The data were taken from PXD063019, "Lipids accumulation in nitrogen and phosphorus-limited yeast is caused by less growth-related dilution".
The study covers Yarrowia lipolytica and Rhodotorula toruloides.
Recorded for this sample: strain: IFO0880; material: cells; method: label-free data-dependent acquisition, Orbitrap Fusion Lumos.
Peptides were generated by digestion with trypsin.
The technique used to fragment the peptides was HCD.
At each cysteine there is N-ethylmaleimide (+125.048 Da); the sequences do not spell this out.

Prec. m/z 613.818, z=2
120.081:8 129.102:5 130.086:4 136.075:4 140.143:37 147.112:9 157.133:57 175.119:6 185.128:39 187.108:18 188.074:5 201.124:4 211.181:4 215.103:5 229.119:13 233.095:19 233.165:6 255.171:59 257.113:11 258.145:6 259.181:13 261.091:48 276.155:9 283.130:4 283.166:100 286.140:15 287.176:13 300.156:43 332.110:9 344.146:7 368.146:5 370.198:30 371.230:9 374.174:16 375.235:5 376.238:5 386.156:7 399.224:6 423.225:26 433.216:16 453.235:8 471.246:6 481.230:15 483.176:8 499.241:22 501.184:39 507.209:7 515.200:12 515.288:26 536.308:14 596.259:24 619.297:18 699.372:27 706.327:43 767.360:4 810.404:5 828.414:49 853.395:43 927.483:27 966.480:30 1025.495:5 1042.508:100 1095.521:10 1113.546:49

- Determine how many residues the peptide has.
  10 residues in total.

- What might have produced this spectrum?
  LADVEYLFEK
P(correct): 99%

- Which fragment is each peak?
  immonium F = 120.081; y1-H2O = 129.102; y1-NH3 = 130.086; immonium Y = 136.075; y1 = 147.112; a2 = 157.133; b2 = 185.128; y2-H2O = 258.145; y2 = 276.155; internal ADV = 286.140; b3 = 300.156; internal DVE = 344.146; a4 = 371.230; b4 = 399.224; y3 = 423.225; internal DVEY = 507.209; y4 = 536.308; y5 = 699.372; y6-H2O = 810.404; y6 = 828.414; y7 = 927.483; y8 = 1042.508; y9 = 1113.546

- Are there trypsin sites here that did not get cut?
  Zero.

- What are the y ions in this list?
  y1, y2, y3, y4, y5, y6, y7, y8 and y9.

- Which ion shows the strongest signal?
  m/z 1042.508 corresponds to y8, i.e. the last 8 residues (DVEYLFEK), charge 1+.

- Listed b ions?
  b2, b3 and b4.